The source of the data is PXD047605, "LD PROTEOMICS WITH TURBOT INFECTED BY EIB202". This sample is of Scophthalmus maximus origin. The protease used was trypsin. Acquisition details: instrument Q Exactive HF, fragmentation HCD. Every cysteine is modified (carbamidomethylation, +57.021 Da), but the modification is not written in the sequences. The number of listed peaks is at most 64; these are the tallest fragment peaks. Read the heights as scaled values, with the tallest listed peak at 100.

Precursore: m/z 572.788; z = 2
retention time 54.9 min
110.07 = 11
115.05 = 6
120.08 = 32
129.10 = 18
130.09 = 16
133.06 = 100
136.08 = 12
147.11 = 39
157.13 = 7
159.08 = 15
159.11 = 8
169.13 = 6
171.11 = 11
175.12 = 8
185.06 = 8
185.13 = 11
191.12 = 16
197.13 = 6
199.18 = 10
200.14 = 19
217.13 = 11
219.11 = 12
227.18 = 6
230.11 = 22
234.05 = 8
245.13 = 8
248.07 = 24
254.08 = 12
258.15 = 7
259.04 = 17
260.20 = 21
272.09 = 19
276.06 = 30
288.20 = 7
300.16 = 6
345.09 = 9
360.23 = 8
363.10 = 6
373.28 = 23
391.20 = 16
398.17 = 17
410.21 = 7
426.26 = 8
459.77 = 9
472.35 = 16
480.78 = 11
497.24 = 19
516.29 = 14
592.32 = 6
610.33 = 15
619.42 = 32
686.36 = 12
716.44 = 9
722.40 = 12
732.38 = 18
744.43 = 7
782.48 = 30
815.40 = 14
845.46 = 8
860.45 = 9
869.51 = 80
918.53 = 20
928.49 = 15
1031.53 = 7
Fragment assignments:
m/z 147.11: y1
m/z 260.20: y2
m/z 373.28: y3
m/z 472.35: y4
m/z 619.42: y5
m/z 782.48: y6
m/z 869.51: y7
m/z 276.06: b2
m/z 363.10: b3
m/z 129.10: y1-18
m/z 130.09: y1-17
m/z 426.26: y7-18^2+
m/z 345.09: b3-18
m/z 248.07: a2
m/z 360.23: int FVL
m/z 398.17: int SYF
m/z 410.21: int YFV
m/z 497.24: int SYFV
m/z 120.08: imm(F)
m/z 136.08: imm(Y)
Peptide: DCSYFVLIK - firm
PTMs: only the fixed ones
Formula: C53H81N11O15S
Theoretical neutral mass: 1143.5634 Da
Observed mass: 1143.561 Da
Residues the ladder does not order: D1-C2